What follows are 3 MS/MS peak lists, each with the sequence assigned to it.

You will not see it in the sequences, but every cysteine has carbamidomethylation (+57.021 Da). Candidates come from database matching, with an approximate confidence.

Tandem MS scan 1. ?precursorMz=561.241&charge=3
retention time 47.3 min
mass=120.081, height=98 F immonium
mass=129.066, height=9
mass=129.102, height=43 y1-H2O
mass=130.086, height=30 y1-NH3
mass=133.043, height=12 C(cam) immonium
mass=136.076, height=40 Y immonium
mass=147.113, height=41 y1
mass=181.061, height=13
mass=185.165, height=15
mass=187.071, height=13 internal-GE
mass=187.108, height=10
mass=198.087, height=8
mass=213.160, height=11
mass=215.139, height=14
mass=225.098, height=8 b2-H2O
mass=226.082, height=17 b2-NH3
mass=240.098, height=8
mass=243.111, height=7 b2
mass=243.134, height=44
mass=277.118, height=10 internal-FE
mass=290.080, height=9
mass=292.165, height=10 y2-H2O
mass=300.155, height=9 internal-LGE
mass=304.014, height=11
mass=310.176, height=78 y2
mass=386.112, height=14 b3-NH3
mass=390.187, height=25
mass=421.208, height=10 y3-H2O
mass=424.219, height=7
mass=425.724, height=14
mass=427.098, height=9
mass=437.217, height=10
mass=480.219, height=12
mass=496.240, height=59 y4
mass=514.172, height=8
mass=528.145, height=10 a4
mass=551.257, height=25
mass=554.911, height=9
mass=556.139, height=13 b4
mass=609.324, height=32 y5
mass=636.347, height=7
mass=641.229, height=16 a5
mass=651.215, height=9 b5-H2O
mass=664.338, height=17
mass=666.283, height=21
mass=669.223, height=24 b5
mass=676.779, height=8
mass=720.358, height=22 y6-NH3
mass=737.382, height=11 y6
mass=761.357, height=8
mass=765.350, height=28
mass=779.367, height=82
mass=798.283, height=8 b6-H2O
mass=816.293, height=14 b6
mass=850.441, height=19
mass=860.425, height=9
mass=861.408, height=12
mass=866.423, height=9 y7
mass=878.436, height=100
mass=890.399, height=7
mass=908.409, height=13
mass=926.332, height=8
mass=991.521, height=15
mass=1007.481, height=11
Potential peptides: {"QNCELFEQLGEYK and an aluminium ion in place of three protons (+23.958 Da), position not fixed by the fragments": "90%"}
From protein: Albumin (ALB, P02768) | Precursor neutral mass: 1680.701 Da

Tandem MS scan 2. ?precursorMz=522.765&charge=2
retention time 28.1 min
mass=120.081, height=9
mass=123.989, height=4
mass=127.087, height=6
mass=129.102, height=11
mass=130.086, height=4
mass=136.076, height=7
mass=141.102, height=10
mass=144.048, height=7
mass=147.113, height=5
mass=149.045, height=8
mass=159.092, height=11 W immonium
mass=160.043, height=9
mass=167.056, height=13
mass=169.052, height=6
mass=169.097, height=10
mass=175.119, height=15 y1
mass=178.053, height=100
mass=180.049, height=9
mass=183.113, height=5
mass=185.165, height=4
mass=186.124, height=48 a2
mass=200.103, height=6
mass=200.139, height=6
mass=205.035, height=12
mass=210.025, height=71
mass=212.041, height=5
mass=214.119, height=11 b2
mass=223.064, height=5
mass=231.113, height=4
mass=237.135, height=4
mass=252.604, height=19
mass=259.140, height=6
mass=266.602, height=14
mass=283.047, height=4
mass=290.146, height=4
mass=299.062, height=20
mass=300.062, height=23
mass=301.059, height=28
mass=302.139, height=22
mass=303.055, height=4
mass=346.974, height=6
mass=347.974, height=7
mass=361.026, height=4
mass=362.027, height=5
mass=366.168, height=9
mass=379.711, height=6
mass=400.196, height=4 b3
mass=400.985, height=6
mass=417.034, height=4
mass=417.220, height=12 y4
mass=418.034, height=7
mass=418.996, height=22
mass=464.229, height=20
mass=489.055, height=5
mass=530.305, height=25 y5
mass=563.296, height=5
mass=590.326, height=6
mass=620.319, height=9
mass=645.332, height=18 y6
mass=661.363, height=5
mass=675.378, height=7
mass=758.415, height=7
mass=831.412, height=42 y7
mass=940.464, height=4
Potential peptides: {"NVWDIGGQR": "99%"}
Chemical formula: C45H69N15O14 | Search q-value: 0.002 | From protein: ADP-ribosylation factor-like protein 3 (ARL3, P36405) | Precursor neutral mass: 1043.515 Da

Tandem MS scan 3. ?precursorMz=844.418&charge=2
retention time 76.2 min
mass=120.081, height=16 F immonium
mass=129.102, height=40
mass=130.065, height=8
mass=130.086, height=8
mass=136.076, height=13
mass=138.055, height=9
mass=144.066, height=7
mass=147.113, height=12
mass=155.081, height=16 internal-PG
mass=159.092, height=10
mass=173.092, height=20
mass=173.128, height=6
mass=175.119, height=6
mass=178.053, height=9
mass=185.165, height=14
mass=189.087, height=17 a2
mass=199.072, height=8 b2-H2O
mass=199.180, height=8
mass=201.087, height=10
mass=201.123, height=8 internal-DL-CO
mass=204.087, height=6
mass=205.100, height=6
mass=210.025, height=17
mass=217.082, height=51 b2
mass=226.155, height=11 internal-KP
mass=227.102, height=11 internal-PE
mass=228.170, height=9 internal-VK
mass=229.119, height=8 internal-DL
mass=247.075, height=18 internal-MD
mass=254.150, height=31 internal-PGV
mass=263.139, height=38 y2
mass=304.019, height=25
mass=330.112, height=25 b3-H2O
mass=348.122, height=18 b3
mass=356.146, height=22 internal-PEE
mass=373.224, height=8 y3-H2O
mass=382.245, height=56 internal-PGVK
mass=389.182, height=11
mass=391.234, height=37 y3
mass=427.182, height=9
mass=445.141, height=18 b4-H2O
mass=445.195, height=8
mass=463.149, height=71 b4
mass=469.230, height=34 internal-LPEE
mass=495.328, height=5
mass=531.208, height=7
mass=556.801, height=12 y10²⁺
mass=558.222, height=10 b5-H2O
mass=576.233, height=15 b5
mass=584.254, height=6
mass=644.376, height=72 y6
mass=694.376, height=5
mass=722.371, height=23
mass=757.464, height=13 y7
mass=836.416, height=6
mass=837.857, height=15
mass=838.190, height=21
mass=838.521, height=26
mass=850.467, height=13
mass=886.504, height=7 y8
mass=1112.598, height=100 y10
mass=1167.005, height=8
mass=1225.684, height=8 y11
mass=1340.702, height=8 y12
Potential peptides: {"DTMDLPEELPGVKPF": "99%"}
Chemical formula: C76H118N16O25S | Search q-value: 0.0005 | From protein: Methylmalonyl-CoA mutase, mitochondrial (MMUT, P22033) | Precursor neutral mass: 1686.821 Da

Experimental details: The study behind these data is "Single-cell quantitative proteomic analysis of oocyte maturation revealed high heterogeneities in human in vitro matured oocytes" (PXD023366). Taxonomy: Homo sapiens. Sample details: material: oocyte (single cell); time: germinal vesicle stage; treatment: none (immature). Protein digestion was performed with trypsin. Peptides were fragmented with HCD and the spectra were recorded on Q Exactive HF.